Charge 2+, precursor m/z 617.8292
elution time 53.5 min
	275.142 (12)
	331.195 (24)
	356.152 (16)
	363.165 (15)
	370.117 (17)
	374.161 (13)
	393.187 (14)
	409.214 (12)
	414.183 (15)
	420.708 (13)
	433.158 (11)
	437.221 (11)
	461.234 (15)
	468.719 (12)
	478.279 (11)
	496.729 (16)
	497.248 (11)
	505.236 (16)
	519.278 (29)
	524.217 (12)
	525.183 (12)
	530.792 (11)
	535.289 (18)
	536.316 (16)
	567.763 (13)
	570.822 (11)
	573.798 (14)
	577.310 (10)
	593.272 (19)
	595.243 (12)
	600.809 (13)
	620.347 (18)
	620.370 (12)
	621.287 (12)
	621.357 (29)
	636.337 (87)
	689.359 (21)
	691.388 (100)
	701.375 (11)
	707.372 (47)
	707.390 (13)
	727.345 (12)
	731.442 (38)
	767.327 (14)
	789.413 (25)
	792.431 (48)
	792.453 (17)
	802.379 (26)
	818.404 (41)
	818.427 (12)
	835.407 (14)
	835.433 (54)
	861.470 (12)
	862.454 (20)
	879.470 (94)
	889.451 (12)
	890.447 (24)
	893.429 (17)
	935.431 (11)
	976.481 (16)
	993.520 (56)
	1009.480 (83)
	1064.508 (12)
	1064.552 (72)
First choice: AVANSTAANFIR (prob. 99%)
Mods: none; Elemental formula: C53H87N17O17; Monoisotopic mass: 1233.6466 Da; Intensity explained: 30%; Residues whose order the peaks leave open: A1-V2, A8-R12
Annotation:
573.798	y11-NH3++
620.347	y5
691.388	y6
792.431	y7
861.470	y8-H2O
862.454	y8-NH3
879.470	y8
976.481	y9-NH3
993.520	y9
1064.552	y10

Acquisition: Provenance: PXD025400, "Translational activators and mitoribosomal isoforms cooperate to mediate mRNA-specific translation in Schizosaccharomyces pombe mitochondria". The sample under study is from Schizosaccharomyces pombe 927. The study identifies translational activators (Cbp7, Cbp8) and partners controlling Cytb and Cox1 synthesis in fission yeast mitochondria. cMyc-tagged Cbp7, Mrh5 and Ppr4 were immunoprecipitated from mitochondrial extracts, with an untagged wild type as control, and co-purifying proteins were identified by LC-MS/MS. Recorded for this sample: material: mitochondria; extract: anti-cMyc immunoprecipitate. Digestion: trypsin. Instrument | timsTOF Pro.